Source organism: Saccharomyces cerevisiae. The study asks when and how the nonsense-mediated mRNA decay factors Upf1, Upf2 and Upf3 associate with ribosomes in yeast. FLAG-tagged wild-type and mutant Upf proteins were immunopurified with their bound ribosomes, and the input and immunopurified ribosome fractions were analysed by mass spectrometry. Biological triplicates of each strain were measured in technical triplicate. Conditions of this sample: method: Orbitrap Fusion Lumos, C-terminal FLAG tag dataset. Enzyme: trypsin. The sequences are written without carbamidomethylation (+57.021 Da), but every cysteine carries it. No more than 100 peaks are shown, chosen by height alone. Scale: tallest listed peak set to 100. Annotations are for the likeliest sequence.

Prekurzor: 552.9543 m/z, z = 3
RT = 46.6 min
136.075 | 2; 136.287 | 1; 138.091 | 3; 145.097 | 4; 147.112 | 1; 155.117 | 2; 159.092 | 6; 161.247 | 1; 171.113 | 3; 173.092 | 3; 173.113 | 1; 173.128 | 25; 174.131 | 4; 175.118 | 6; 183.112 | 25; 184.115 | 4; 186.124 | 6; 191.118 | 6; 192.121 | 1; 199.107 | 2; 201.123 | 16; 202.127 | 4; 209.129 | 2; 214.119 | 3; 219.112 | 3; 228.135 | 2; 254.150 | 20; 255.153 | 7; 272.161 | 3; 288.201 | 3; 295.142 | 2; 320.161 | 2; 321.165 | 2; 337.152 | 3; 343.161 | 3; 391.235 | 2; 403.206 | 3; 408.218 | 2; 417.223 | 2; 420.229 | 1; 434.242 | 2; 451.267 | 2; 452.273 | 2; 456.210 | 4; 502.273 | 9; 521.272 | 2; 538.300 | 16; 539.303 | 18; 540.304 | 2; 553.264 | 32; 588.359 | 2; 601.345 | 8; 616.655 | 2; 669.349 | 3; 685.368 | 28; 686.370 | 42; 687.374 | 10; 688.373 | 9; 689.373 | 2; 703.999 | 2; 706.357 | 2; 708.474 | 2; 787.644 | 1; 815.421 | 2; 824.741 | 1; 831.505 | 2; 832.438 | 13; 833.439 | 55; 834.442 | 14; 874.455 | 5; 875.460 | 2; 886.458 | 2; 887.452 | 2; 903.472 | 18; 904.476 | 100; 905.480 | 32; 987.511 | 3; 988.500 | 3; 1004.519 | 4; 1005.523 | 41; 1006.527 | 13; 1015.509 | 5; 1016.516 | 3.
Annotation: 175.118 [y1], 403.206 [y3], 502.273 [y4], 601.345 [y5], 874.455 [y7], 988.500 [y8], 214.119 [b2], 669.349 [b6], 186.124 [a2], 159.092 [immonium W], 875.460 [y7 isotope]
Possible peptides: {"NVLDNLNWSVVNNR": 0.90}
PTMs: none | Elemental formula: C71H113N23O23 | Bond coverage: 7 of 13 | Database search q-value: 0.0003 | Protein: Small ribosomal subunit protein mS42 (RSM26, P47141) | Taxon: Saccharomyces cerevisiae | Observed mass: 1655.841 Da
Probable co-eluting peptide: VTAFFSYLR/2 at m/z 552.30, with 201.123 [b2], 272.161 [b3], 288.201 [y2], 451.267 [y3], 538.300 [y4], 685.368 [y5], 832.438 [y6], 903.472 [y7], 1004.519 [y8]